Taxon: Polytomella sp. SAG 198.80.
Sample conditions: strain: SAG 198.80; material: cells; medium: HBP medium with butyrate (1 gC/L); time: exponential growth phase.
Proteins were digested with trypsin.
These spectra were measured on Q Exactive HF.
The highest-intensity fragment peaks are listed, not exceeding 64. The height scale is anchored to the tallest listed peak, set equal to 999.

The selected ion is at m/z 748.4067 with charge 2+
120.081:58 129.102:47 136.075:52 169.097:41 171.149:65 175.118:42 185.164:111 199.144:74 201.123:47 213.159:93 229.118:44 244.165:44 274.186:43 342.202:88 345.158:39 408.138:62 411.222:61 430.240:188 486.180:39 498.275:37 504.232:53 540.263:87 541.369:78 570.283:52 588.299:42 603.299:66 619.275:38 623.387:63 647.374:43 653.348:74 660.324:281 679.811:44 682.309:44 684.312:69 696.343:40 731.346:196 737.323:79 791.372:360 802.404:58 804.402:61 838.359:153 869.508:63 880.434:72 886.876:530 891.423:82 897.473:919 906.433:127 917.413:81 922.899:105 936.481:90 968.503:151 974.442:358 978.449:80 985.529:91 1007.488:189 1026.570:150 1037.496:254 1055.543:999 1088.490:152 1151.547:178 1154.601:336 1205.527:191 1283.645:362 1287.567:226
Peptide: LVEVSAPFLETYK
Confidence: secure
PTMs: none
Calculated mass: 1494.7970 Da
Precursor error: +1.2 ppm
Intensity explained: 39%
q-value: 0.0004
From protein: Diphthine--ammonia ligase (PPAR00522_LOCUS6450, A0A7S0YD75)
Protein positions: 98-110
Measured neutral mass: 1494.799 Da
Residues the ladder does not order: L1-V2, P7-F8, T11-K13
Fragment ions:
120.081 58 imm. F
129.102 47 y1-H2O
136.075 52 imm. Y
169.097 41 unknown
171.149 65 unknown
175.118 42 unknown
185.164 111 a2
199.144 74 unknown
201.123 47 unknown
213.159 93 b2
229.118 44 unknown
244.165 44 unknown
274.186 43 unknown
342.202 88 b3
345.158 39 unknown
408.138 62 unknown
411.222 61 y3
430.240 188 unknown
486.180 39 unknown
498.275 37 unknown
504.232 53 unknown
540.263 87 y4
541.369 78 unknown
570.283 52 unknown
588.299 42 internal PFLET
603.299 66 unknown
619.275 38 unknown
623.387 63 unknown
647.374 43 unknown
653.348 74 y5
660.324 281 unknown
679.811 44 unknown
682.309 44 unknown
684.312 69 unknown
696.343 40 unknown
731.346 196 unknown
737.323 79 unknown
791.372 360 unknown
802.404 58 unknown
804.402 61 unknown
838.359 153 unknown
869.508 63 unknown
880.434 72 y7-NH3
886.876 530 unknown
891.423 82 unknown
897.473 919 y7
906.433 127 unknown
917.413 81 unknown
922.899 105 unknown
936.481 90 unknown
968.503 151 y8
974.442 358 unknown
978.449 80 unknown
985.529 91 unknown
1007.488 189 unknown
1026.570 150 unknown
1037.496 254 unknown
1055.543 999 y9
1088.490 152 unknown
1151.547 178 unknown
1154.601 336 y10
1205.527 191 unknown
1283.645 362 y11
1287.567 226 unknown